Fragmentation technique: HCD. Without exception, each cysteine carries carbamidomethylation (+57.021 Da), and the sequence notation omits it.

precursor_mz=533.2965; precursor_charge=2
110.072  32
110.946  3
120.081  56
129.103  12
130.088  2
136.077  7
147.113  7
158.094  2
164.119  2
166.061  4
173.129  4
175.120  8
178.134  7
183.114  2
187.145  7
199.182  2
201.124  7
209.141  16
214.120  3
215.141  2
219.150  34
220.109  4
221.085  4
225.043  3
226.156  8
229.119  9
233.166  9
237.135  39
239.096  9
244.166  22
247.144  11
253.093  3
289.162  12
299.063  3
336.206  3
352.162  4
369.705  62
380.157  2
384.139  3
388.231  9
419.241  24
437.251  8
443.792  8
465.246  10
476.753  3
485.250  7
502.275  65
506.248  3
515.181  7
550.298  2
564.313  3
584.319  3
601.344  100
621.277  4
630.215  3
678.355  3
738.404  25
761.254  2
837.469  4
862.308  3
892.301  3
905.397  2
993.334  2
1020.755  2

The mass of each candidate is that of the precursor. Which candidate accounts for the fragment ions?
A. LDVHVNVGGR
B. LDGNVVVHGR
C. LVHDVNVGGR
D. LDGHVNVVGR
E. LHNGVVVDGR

A = LDVHVNVGGR. Count of matched b and y ions: 14 for A, 5 for B, 9 for C, 5 for D and 2 for E.

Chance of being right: 99%
Peak assignments: 110.072 imm(H) | 158.094 y1-NH3 | 175.120 y1 | 201.124 a2 | 209.141 internal VH-CO | 214.120 internal VN | 229.119 b2 | 237.135 internal VH | 289.162 y3 | 336.206 internal VHV | 352.162 internal DVH | 369.705 y7++ | 388.231 y4 | 419.241 y8++ | 437.251 a4 | 465.246 b4 | 476.753 y9++ | 485.250 y5-NH3 | 502.275 y5 | 564.313 b5 | 584.319 y6-NH3 | 601.344 y6 | 678.355 b6 | 738.404 y7 | 837.469 y8